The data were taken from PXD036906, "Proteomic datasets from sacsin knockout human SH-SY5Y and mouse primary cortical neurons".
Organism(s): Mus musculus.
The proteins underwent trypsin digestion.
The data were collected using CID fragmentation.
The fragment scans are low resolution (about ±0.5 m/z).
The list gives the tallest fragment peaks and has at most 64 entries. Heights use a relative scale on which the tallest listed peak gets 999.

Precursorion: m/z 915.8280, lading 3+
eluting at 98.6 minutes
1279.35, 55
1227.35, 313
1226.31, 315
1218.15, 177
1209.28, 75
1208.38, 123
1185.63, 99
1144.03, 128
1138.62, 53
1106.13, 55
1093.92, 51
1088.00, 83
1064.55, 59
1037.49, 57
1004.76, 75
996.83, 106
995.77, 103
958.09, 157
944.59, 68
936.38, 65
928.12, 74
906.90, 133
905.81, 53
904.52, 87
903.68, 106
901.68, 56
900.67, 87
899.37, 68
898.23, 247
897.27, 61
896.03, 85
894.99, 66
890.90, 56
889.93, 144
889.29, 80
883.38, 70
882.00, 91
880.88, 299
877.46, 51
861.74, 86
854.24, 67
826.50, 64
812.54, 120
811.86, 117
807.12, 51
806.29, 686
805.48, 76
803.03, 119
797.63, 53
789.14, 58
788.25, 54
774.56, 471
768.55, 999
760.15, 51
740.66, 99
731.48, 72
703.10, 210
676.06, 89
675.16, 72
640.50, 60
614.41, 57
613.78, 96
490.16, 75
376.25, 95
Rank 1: [TMT6plex]-VTALDPAPVWSPEGYMALQNK[TMT6plex]
Estimated confidence: 90%
PTMs: a TMT 6/10/11-plex tag on the N-terminus and a TMT 6/10/11-plex tag on K21
Molecular formula: C120[13C]8H199N27[15N]2O35S
Mass error: +0.3 ppm
Explained intensity: 11%
Bond coverage: 7 of 20
Order taken from the database: V1-L4, D5-P6, A7-W10, S11-Y15, M16-A17, Q19-N20
Fragment ions: 376.25 is y1 | 731.48 is y4 | 614.41 is b4 | 826.50 is b6 | 640.50 is b10++ | 906.90 is b15++ | 1064.55 is b18++ | 1185.63 is b20++ | 898.23 is b15-H2O++